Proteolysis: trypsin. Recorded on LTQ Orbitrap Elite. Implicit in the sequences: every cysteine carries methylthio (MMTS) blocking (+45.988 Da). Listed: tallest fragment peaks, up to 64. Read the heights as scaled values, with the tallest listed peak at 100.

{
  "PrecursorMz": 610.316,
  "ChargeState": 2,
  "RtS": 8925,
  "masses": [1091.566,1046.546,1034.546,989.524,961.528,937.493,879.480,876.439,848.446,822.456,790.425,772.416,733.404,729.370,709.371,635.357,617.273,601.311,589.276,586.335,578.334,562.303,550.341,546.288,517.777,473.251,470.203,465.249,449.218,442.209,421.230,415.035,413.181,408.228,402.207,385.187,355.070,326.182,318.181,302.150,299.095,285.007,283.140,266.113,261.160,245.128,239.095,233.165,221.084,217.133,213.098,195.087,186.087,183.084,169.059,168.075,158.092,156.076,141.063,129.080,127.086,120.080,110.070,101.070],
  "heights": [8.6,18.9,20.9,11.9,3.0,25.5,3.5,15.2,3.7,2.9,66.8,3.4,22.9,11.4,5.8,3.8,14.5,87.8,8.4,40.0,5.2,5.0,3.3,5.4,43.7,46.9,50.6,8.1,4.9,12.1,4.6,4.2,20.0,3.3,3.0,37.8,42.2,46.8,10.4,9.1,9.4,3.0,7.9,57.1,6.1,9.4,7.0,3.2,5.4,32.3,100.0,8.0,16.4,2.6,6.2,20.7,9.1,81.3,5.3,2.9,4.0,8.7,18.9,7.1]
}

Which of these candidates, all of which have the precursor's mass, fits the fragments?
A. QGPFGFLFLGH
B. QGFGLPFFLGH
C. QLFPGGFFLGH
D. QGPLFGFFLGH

Option A. In terms of matched b and y ions, the counts are 14 for A, 9 for B, 6 for C and 11 for D.

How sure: high
Peak labels: 101.070: a1+, 110.070: imm(H), 120.080: imm(F), 156.076: y1+, 158.092: a2+, 168.075: b2-H2O+, 169.059: b2-NH3+, 186.087: b2+, 195.087: y2-H2O+, 213.098: y2+, 217.133: internal PF-CO, 233.165: internal FL-CO, 245.128: internal PF, 261.160: internal FL, 266.113: b3-NH3+, 283.140: b3+, 302.150: internal GPF, 318.181: internal GFL, 326.182: y3+, 408.228: internal FLF, 413.181: b4-NH3+, 449.218: internal PFGF, 465.249: internal FGFL, 470.203: b5-NH3+, 473.251: y4+, 517.777: y9++, 546.288: y10++, 562.303: internal PFGFL, 586.335: y5+, 601.311: parent-H2O++, 617.273: b6-NH3+, 709.371: internal PFGFLF, 729.370: b7-H2O+, 733.404: y6+, 790.425: y7+, 876.439: b8-H2O+, 937.493: y8+, 989.524: b9-H2O+, 1034.546: y9+, 1046.546: b10-H2O+, 1091.566: y10+